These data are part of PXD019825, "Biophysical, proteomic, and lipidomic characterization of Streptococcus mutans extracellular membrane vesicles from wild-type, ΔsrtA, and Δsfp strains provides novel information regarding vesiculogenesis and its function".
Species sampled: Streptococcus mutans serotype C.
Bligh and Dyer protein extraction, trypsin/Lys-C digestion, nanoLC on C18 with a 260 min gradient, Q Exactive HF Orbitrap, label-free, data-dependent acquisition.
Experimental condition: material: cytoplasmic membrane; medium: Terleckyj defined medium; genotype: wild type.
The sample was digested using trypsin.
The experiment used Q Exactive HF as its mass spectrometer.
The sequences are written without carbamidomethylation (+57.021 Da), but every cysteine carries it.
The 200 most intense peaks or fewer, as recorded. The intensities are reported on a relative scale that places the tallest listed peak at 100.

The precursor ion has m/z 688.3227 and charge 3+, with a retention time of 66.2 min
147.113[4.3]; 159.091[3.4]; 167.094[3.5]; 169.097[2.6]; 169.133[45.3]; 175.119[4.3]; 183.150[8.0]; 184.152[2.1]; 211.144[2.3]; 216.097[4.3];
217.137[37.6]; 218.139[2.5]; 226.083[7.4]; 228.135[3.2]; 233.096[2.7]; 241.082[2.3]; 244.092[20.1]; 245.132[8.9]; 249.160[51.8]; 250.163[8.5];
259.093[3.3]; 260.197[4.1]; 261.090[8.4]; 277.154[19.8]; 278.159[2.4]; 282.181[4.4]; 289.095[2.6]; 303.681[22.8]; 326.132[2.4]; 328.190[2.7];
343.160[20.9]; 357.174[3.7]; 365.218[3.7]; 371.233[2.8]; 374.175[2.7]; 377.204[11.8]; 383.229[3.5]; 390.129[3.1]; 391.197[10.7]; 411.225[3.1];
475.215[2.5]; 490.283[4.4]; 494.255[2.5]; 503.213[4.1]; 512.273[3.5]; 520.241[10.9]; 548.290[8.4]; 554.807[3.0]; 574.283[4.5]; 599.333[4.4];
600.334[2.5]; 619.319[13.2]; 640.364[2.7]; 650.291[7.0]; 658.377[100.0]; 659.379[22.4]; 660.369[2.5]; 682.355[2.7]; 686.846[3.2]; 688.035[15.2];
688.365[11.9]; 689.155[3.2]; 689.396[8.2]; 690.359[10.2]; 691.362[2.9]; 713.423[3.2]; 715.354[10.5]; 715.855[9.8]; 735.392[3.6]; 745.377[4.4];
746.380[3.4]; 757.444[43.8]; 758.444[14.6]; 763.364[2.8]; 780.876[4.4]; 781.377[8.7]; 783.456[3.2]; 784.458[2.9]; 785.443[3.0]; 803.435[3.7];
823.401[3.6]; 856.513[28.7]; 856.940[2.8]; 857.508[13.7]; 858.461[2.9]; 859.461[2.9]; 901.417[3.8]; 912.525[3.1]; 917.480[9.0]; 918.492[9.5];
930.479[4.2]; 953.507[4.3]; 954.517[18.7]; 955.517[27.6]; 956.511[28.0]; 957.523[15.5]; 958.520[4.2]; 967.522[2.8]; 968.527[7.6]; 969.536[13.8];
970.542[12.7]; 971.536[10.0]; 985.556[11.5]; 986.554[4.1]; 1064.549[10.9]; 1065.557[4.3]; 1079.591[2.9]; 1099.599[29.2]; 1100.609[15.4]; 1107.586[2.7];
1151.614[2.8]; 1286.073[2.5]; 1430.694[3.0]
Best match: IMEEMGGGGHFNLAACQLK [99%]
Modified residues: only the fixed ones; Calculated monoisotopic mass: 2061.9434 Da; Precursor mass error: +1.4 ppm; Organism: Streptococcus mutans; Neutral mass: 2061.946 Da; Order not shown by the fragments: I1-M2, G6-H10, C16-Q17
Assignments:
m/z 217.14: a2
m/z 619.32: y5
m/z 1064.55: y9
m/z 715.35: y14++
m/z 690.36: y6
m/z 715.86: y14++ iso1
m/z 917.48: y8
m/z 245.13: b2
m/z 548.29: y4
m/z 780.88: y15++
m/z 1065.56: y9 iso1
m/z 147.11: y1
m/z 260.20: y2
m/z 503.21: b4
m/z 901.42: y17-NH3++
m/z 803.44: y7
m/z 691.36: y6 iso1
m/z 371.23: y3-NH3
m/z 374.18: b3
m/z 218.14: a2 iso1
Further peaks fit a co-eluting peptide: YLNEVVPALTEK (2+), giving b2 277.15, y3 377.20, b3 391.20, y4 490.28, b4 520.24, y6 658.38, y7 757.44, y8 856.51, y9 985.56, y10 1099.60